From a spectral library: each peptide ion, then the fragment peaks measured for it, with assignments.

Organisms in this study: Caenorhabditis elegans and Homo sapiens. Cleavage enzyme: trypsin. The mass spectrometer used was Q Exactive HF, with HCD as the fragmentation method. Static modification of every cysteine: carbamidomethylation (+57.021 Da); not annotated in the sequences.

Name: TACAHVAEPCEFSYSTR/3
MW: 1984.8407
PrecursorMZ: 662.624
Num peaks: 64
145.097 46 a(2)
147.113 17
158.092 10 y(1)-NH3
167.081 12
173.092 30 b(2)
173.129 26
175.119 40 y(1)
182.056 18
197.128 11
201.123 19
207.113 7 int FS-CO
215.139 11
223.108 10 int SY-CO
225.098 7
227.102 9 int EP
230.095 24 int PC-CO
232.141 8
235.109 7 int FS
237.136 10 int HV
244.093 8
251.102 12 int SY
258.090 28 int PC
258.140 10
259.139 8 y(2)-NH3
276.168 9 y(2)
290.081 12 int CE
296.124 11
308.171 9 int AHV
343.209 8
346.176 13 y(3)-NH3
363.199 33 y(3)
369.133 17 int CAH
376.218 7
387.133 19 int EPC
437.225 18
468.202 11 int CAHV
469.211 12 b(9)^2
513.224 16 a(5)
526.263 40 y(4)
539.241 16
541.219 39 b(5)
562.279 8
573.749 21 y(9)^2
612.291 13 a(6)
613.295 100 y(5)
640.288 49 b(6)
653.832 9
668.286 16
711.324 32 b(7)
736.399 20
760.364 84 y(6)
765.342 10
812.373 9 a(8)
840.368 76 b(8)
871.397 14 y(7)-H2O
873.461 9
889.407 62 y(7)
960.494 12
1006.445 9
1049.436 32 y(8)
1123.561 9
1125.542 7
1146.494 20 y(9)
1346.554 7
Confidence: high, 99%